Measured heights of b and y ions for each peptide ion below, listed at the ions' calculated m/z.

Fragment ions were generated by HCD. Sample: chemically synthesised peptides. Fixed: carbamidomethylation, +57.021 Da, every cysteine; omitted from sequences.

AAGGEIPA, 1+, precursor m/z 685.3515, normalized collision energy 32
143.0815 , 3 b2
187.1077 , 51 y2
200.1030 , 4 b3
257.1244 , 9 b4
300.1918 , 10 y3
386.1670 , 100 b5
499.2511 , 27 b6

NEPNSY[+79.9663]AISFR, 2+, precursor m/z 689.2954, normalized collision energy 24
175.1190 , 1 y1
244.0928 , 6 b2
409.2194 , 4 y3
522.3035 , 1 y4
567.7526 , 100 y9++
593.3406 , 2 y5
632.2739 , 1 y10++
836.3702 , 2 y6
923.4023 , 3 y7
1037.4452 , 2 y8
1134.4979 , 16 y9

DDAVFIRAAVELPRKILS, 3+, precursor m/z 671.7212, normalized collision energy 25
106.0499 , 17 y1
219.1339 , 39 y2
231.0612 , 28 b2
302.0983 , 78 b3
357.2371 , 7 y6++
401.1667 , 39 b4
413.7791 , 58 y7++
478.3004 , 9 y8++
480.2509 , 9 b9++
529.7851 , 14 b10++
563.3531 , 7 y10++
594.3064 , 22 b11++
713.4669 , 41 y6
733.4643 , 22 y13++
806.9985 , 100 y14++
826.5509 , 7 y7
841.4728 , 13 b15++
856.5327 , 30 y15++
892.0513 , 25 y16++
898.0149 , 28 b16++
955.5935 , 14 y8
959.4945 , 12 b9
1187.6055 , 23 b11